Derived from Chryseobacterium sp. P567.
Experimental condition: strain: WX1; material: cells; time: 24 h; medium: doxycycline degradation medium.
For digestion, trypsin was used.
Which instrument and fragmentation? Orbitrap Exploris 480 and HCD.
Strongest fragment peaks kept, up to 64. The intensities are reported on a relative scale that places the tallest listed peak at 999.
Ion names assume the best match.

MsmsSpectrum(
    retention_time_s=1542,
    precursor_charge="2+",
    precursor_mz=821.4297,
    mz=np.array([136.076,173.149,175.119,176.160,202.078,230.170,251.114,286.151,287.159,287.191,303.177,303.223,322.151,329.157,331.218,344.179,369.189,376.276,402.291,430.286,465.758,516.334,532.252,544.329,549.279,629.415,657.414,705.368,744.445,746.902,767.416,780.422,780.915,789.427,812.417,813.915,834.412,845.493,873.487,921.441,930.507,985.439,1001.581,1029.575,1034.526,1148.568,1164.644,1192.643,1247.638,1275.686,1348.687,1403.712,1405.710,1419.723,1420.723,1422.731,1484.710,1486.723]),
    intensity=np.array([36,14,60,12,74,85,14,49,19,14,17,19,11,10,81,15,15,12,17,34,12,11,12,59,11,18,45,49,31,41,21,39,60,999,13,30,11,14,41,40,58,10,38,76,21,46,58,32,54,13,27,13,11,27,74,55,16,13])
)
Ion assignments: precursor-CH4SO^2+ (789.427) | tag ion (230.170) | b1 (331.218) | b8 (1029.575) | y1 (175.119) | b3 (544.329) | a9 (1164.644) | b7 (930.507) | y11-CH4SO (1247.638) | y6-CH4SO (705.368) | y2-NH3 (286.151) | y10-CH4SO (1148.568) | b4 (657.414) | b6 (873.487) | y8-CH4SO (921.441) | a8 (1001.581) | imm Y (136.076) | b2 (430.286) | b9 (1192.643) | b5 (744.445) | y9-CH4SO (1034.526) | a1 (303.223) | a4 (629.415) | a2 (402.291) | y2 (303.177) | a6 (845.493) | precursor-H2O^2+ (812.417) | b10-CH4SO (1275.686) | y4-CH4SO (549.279) | a3 (516.334) | y7-CH4SO (834.412) | y8 (985.439)
Shortlist: {"[TMT6plex]-TVNLSEGVYM[Oxidation]QR": "confident, 99%"}
Mods: a TMT 6/10/11-plex tag on the N-terminus and oxidation on M10
Elemental formula: C67[13C]4H117N18[15N]O23S
Precursor error: +3.3 ppm
Matched intensity: 76%
Cleavages seen: 11 of 11
Precursor neutral mass: 1640.845 Da
Order not shown by the fragments: none